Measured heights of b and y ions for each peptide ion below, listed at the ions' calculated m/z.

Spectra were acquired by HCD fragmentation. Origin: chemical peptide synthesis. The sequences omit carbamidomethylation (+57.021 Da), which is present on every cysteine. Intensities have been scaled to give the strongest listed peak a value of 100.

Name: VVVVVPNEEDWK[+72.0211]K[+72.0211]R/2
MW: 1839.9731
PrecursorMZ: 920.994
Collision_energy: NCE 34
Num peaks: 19
175.1190 6 y1
199.1441 41 b2
298.2125 64 b3
375.2350 2 y2
397.2809 28 b4
496.3493 2 b5
575.3511 3 y3
624.7964 1 y8++
673.3228 9 y9++
722.8570 1 y10++
761.4304 18 y4
876.4574 6 y5
1005.5000 5 y6
1134.5426 4 y7
1248.5854 5 y8
1345.6383 100 y9
1444.7067 15 y10
1543.7751 6 y11
1642.8435 3 y12

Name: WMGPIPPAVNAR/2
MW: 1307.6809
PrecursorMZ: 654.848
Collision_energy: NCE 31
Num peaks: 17
175.1190 4 y1
246.1561 1 y2
314.1823 8 y6++
318.1271 5 b2
360.1990 1 y3
362.7086 56 y7++
375.1485 5 b3
419.2507 1 y8++
472.2013 2 b4
496.2878 1 y10++
585.2853 5 b5
627.3573 13 y6
724.4100 100 y7
837.4941 4 y8
934.5469 12 y9
991.5684 51 y10
1122.6088 8 y11

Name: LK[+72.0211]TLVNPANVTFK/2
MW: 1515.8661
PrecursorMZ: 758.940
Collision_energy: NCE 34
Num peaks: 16
147.1128 21 y1
294.1812 13 y2
314.2074 100 b2
371.2289 16 b6++
395.2289 22 y3
415.2551 73 b3
494.2973 11 y4
528.3392 8 b4
608.3402 17 y5
627.4076 5 b5
679.3774 5 y6
776.4301 92 y7
890.4730 66 y8
989.5414 42 y9
1102.6255 29 y10
1203.6732 68 y11

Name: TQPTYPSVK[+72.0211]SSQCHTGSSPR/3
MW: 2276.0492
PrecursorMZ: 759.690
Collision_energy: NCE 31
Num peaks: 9
175.1190 42 y1
230.1135 100 b2
252.1323 2 y5++
327.1663 18 b3
446.2358 7 y4
503.2572 16 y5
741.3638 52 y7
775.3621 11 b7
1029.4530 7 y9